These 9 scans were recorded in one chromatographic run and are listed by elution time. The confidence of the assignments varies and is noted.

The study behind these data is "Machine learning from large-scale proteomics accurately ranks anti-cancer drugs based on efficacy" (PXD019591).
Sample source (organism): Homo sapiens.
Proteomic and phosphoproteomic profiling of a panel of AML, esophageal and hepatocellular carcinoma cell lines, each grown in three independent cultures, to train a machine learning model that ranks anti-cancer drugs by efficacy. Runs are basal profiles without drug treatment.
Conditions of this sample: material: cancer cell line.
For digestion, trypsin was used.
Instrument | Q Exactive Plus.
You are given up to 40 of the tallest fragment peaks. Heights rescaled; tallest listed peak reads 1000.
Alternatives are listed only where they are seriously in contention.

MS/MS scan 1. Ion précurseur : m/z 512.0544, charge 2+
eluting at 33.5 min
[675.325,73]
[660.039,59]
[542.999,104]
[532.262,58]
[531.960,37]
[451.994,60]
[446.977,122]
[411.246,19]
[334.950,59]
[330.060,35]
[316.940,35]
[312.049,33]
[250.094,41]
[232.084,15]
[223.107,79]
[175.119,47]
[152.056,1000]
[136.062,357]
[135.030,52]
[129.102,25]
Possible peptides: unidentified

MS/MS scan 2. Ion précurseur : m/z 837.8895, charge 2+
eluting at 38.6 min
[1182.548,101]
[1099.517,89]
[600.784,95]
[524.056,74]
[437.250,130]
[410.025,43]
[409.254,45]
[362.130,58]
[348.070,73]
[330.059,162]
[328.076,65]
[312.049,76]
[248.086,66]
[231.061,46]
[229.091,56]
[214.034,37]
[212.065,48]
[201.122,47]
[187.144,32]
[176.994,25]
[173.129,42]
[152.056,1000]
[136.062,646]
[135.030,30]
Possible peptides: unidentified

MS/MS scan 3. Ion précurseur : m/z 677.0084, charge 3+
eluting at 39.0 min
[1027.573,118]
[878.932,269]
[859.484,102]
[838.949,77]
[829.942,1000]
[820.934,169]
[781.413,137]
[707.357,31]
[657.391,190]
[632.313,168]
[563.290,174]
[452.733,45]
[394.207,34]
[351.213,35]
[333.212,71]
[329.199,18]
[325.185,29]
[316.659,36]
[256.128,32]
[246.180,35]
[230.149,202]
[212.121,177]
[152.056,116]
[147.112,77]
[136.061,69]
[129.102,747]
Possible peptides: not identified

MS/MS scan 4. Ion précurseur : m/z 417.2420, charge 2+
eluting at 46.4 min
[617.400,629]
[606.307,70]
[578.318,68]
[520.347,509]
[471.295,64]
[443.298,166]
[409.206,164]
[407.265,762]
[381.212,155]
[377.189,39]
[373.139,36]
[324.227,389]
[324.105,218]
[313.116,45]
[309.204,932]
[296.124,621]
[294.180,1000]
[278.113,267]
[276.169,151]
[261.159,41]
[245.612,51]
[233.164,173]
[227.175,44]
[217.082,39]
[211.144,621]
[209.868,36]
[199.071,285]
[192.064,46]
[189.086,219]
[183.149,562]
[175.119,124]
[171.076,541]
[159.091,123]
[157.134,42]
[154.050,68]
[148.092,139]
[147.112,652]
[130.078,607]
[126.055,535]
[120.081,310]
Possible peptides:
  ESPLLFK, 90%
Modified residues: none | Matched intensity: 71% | Bonds covered: 5 of 6
Peak labels:
immonium F: 120.081
y(1): 147.112
internal-PL-28: 183.149
a(2): 189.086
b(2)-18: 199.071
internal-PL: 211.144
b(2): 217.082
internal-LL: 227.175
internal-LF-28: 233.164
internal-LF: 261.159
y(2)-18: 276.169
y(2): 294.180
b(3)-18: 296.124
y(5)^2: 309.204
internal-PLL: 324.227
y(3): 407.265
b(4)-18: 409.206
internal-PLLF: 471.295
y(4): 520.347
y(5): 617.400

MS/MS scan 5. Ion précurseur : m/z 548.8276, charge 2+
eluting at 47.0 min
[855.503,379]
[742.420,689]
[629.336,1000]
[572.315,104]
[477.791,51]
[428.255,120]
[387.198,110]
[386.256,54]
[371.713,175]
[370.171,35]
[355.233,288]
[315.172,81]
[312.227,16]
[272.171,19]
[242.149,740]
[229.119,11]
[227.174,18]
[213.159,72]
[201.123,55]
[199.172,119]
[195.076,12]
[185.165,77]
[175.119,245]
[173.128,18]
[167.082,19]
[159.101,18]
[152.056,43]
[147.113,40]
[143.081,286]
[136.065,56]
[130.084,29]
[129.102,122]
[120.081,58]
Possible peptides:
  QLLHKDKSK, 40%
  other, 60%
Peak labels:
y(1)-18: 129.102
y(1)-17: 130.084
y(1): 147.113
internal-LL: 227.174
b(2): 242.149
b(3): 355.233
y(6)^2: 371.713
y(7)^2: 428.255
y(6): 742.420
y(7): 855.503

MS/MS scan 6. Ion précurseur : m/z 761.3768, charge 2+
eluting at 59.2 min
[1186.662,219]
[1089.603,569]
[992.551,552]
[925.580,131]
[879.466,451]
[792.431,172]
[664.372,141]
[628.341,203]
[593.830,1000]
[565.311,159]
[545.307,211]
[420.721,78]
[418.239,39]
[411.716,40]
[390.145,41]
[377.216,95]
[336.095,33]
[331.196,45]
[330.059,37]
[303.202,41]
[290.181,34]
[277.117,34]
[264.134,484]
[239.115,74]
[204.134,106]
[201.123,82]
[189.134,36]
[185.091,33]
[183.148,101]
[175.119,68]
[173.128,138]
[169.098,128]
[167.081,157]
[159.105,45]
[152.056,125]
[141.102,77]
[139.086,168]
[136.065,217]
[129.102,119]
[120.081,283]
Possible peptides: not identified

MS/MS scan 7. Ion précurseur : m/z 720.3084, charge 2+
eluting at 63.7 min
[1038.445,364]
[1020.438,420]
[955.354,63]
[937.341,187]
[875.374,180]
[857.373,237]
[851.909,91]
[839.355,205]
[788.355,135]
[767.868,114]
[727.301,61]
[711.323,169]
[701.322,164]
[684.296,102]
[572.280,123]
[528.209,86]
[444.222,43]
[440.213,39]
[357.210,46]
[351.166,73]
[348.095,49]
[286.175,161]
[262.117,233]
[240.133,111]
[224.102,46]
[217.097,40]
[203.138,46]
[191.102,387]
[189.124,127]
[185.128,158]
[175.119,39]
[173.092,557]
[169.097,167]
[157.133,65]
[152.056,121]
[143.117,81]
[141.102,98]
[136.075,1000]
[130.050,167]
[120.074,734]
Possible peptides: unknown

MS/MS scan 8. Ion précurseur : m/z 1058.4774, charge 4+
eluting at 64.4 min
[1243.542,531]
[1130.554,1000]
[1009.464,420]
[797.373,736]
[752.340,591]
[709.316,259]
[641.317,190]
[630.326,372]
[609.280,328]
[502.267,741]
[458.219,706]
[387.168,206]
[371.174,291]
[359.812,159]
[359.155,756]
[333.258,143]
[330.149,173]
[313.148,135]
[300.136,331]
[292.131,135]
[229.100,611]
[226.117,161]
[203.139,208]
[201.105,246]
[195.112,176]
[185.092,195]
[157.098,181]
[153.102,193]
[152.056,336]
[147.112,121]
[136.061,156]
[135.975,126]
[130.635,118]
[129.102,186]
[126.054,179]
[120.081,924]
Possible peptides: not identified

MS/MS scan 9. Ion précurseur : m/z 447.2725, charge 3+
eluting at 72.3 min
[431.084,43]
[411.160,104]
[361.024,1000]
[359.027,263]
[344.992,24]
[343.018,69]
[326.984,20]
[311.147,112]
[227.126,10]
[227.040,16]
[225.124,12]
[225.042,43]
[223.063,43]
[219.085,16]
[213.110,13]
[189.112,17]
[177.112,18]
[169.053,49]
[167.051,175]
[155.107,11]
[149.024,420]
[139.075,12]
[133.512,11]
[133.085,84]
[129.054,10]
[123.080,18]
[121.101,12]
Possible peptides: no peptide assigned